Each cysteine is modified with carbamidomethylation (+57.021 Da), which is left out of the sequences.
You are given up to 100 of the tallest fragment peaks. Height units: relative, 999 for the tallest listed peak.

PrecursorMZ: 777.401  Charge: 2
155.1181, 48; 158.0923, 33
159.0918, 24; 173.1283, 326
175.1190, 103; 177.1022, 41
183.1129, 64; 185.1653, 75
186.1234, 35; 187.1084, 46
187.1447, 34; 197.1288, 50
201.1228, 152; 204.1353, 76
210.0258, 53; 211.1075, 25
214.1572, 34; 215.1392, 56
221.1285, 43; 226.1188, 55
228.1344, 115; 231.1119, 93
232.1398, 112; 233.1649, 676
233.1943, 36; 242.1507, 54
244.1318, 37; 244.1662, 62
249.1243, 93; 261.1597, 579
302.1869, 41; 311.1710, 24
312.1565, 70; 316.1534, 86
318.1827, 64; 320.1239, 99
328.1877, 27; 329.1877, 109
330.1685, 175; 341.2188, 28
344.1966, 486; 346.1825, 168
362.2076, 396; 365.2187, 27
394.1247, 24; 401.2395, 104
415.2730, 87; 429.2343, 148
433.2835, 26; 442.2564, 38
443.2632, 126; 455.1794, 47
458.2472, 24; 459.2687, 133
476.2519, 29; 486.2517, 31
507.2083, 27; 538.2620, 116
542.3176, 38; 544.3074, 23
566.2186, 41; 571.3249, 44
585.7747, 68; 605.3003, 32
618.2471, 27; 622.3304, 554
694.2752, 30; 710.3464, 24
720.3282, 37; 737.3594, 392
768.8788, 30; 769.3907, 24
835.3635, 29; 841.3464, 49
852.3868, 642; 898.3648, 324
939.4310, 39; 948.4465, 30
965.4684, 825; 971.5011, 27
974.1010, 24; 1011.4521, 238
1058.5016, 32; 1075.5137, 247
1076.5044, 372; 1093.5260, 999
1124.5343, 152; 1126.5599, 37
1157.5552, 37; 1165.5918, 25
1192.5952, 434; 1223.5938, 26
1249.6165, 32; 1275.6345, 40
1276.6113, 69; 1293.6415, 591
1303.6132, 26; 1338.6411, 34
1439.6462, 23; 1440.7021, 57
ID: IFTVQLDDYLNGR 99%
PTMs: none; Theoretical neutral mass: 1552.7886 Da; Matched intensity: 73%; Cleavage: one end was not made by the enzyme
What each peak is:
1093.5260,y9
965.4684,y8
233.1649,a2
852.3868,y7
1293.6415,y11
261.1597,b2
622.3304,y5
344.1966,b3-H2O
1192.5952,y10
362.2076,b3
737.3594,y6
1076.5044,y9-NH3
173.1283,int(TV-CO)
1075.5137,y9-H2O
346.1825,y3
201.1228,int(TV)
459.2687,y4
443.2632,b4-H2O
538.2620,y9-H2O++
228.1344,int(VQ)
232.1398,y2
175.1190,y1
249.1243,int(FT)
231.1119,int(FT-H2O)
1276.6113,y11-NH3
183.1129,int(TV-H2O)
1440.7021,y12
242.1507,int(QL)
571.3249,b5-H2O
221.1285,int(FT-CO)
1275.6345,y11-H2O
720.3282,y6-NH3
214.1572,int(QL-CO)
158.0923,y1-NH3
605.3003,y5-NH3
948.4465,y8-NH3
476.2519,int(FTVQ)
835.3635,y7-NH3
341.2188,int(VQL)
507.2083,int(LDDY)
394.1247,int(DDY)

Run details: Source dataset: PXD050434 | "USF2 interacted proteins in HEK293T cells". The sample was prepared from Homo sapiens. Recorded for this sample: strain: HEK293T; material: cells; genotype: overexpression of GFP-USF2; treatment: GFP-Trap pull-down (bait GFP-USF2); extract: GFP-Trap eluate. Proteins were subjected to digestion with trypsin. Mass spectrometer Orbitrap Exploris 240, fragmentation HCD.